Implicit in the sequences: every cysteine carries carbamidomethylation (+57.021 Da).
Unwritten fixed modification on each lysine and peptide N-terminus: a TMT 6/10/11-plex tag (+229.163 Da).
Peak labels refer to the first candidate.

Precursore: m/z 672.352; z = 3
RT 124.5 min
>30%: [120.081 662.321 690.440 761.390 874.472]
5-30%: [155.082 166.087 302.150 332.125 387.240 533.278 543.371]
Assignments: 166.087 = y(1) | 533.278 = b(3) | 662.321 = b(4) | 761.390 = b(5) | 874.472 = b(6) | 155.082 = internal PG | 302.150 = internal PGF | 120.081 = F immonium
Possible peptides: {"DTSEVIFDSVLPGFIF": "90%"}
Modified residues: only the fixed ones | Formula: C93[13C]4H144N17[15N]O28 | Theoretical neutral mass: 2014.0502 Da | Explained intensity: 82% | Backbone bonds with an ion: 5 of 15 | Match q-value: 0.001 | Precursor neutral mass: 2014.034 Da | Termini: one end was not made by the enzyme

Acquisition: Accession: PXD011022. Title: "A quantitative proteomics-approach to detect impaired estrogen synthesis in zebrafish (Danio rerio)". Material from Danio rerio was analysed. Conditions of this sample: material: liver; time: 21 days exposure. Protease: trypsin. Instrument of acquisition: Q Exactive.